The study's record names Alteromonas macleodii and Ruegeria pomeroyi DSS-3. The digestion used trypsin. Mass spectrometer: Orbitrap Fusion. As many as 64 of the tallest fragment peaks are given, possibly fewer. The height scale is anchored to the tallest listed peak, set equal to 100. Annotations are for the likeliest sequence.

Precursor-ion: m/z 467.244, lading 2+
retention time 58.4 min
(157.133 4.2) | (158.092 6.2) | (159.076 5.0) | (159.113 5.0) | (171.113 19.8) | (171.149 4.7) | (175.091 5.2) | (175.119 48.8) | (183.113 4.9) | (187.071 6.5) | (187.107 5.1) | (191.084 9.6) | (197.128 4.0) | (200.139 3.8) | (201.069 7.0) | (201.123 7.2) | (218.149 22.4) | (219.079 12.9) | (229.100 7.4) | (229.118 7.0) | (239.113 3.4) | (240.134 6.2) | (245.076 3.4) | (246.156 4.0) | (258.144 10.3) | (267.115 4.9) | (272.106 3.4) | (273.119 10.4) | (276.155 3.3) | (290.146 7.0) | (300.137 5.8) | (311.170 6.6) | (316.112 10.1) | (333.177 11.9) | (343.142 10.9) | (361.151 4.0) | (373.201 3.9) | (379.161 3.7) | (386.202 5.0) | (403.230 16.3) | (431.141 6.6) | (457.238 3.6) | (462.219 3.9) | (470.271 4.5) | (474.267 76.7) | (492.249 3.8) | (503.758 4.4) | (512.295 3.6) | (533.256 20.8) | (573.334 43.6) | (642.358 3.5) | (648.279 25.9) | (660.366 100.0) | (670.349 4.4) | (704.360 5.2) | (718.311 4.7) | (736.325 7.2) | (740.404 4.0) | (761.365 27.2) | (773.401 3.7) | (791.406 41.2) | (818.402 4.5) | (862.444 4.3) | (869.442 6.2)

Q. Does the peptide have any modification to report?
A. None to report.

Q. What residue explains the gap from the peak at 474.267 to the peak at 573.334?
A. Gap of 99.067 observed, consistent with residue mass 99.068 for valine (V).

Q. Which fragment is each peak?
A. 175.119: y1 +R, 290.146: y2 +D, 403.230: y3 +I, 474.267: y4 +A, 573.334: y5 +V, 660.366: y6 +S, 791.406: y7 +M, 862.444: y8 +A, 361.151: b4, 158.092: y1-NH3, 273.119: y2-NH3, 386.202: y3-NH3, 457.238: y4-NH3, 642.358: y6-H2O, 773.401: y7-H2O, 343.142: b4-H2O, 159.113: int. SV-CO, 171.113: int. VA, 187.107: int. SV, 191.084: int. MS-CO, 201.069: int. MS-H2O, 201.123: int. ID-CO, 219.079: int. MS, 229.118: int. ID, 240.134: int. SVA-H2O, 258.144: int. SVA

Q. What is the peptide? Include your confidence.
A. AAMSVAIDR
Confidence: 0.99

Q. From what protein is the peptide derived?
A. Oligopeptide ABC transporter, periplasmic oligopeptide-binding protein (SPO0706, Q5LVJ5, Ruegeria pomeroyi), residues 417 to 425.

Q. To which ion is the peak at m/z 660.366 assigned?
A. mz=660.366; ion=y6; description=the last 6 residues (SVAIDR), charge 1+

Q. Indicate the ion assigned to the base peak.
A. It is y6 at m/z 660.366: the last 6 residues (SVAIDR), charge 1+.